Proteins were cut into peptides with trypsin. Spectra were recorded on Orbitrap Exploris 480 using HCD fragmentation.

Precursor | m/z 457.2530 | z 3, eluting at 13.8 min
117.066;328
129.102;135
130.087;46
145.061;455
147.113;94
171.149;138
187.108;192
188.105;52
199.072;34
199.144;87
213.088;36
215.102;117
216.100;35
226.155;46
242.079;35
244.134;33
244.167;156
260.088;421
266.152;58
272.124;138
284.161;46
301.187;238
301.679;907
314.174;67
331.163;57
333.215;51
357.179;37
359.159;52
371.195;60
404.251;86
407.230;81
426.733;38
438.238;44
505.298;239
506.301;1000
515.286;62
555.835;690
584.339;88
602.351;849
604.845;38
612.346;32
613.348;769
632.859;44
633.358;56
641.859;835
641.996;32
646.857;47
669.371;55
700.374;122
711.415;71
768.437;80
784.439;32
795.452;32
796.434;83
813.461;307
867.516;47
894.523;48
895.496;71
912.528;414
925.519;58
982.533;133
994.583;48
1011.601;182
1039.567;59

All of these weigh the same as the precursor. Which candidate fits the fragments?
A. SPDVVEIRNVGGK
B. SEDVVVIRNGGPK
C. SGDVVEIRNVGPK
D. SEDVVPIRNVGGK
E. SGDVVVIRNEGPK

The answer is E.

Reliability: 99%
Annotation: [(117.066, "a2"), (129.102, "y1-H2O"), (130.087, "y1-NH3"), (145.061, "b2"), (147.113, "y1"), (171.149, "int VV-CO"), (187.108, "int DV-CO"), (199.144, "int VV"), (215.102, "int DV"), (226.155, "y2-H2O"), (242.079, "b3-H2O"), (244.167, "y2"), (260.088, "b3"), (272.124, "int GDV"), (284.161, "y3-NH3"), (301.187, "y3"), (331.163, "a4"), (359.159, "b4"), (371.195, "int GDVV"), (407.230, "y7^2+"), (506.301, "y9^2+"), (555.835, "y10^2+"), (613.348, "y11^2+"), (632.859, "y12-H2O^2+"), (633.358, "y12-H2O^2+ isotope"), (641.859, "y12^2+"), (700.374, "y6"), (795.452, "y7-H2O"), (796.434, "y7-NH3"), (813.461, "y7"), (894.523, "y8-H2O"), (895.496, "y8-NH3"), (912.528, "y8"), (1011.601, "y9")]